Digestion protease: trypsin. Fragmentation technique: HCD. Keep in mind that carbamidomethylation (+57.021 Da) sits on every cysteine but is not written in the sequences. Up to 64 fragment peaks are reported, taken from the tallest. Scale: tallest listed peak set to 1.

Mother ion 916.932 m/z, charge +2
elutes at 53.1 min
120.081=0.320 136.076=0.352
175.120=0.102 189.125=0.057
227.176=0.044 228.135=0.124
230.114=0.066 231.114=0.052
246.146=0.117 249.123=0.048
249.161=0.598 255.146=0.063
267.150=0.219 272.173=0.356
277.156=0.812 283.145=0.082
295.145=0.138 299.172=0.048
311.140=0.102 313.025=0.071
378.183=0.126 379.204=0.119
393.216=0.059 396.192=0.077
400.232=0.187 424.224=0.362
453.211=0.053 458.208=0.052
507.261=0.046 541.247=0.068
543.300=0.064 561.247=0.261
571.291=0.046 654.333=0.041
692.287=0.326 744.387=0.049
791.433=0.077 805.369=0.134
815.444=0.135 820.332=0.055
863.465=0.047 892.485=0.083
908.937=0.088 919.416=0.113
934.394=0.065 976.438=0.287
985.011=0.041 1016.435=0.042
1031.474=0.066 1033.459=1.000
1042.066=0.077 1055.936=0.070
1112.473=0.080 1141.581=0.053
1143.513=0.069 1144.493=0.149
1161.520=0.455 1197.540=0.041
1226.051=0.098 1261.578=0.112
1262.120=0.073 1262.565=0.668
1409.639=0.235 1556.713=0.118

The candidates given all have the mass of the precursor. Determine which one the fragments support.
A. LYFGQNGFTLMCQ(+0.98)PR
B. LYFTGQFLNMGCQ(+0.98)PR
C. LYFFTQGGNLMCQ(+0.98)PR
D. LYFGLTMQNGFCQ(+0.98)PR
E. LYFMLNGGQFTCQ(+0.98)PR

C fits best. Matched b and y ions by option: 10 for A, 8 for B, 16 for C, 7 for D and 7 for E.

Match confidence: 0.99
Identified fragments: 120.081 = F immonium, 136.076 = Y immonium, 175.120 = y1, 228.135 = internal-NL, 230.114 = internal-TQ, 231.114 = internal-FT-H2O, 249.123 = internal-FT, 249.161 = a2, 255.146 = y2-NH3, 267.150 = internal-FF-CO, 272.173 = y2, 277.156 = b2, 283.145 = internal-YF-CO, 295.145 = internal-FF, 311.140 = internal-YF, 378.183 = internal-FFT-H2O, 396.192 = internal-FFT, 424.224 = b3, 458.208 = internal-YFF, 543.300 = a4, 561.247 = y4, 571.291 = b4, 654.333 = b5-H2O, 692.287 = y5, 805.369 = y6, 919.416 = y7, 976.438 = y8, 1016.435 = y9-NH3, 1033.459 = y9, 1141.581 = b10, 1144.493 = y10-NH3, 1161.520 = y10, 1262.565 = y11, 1409.639 = y12, 1556.713 = y13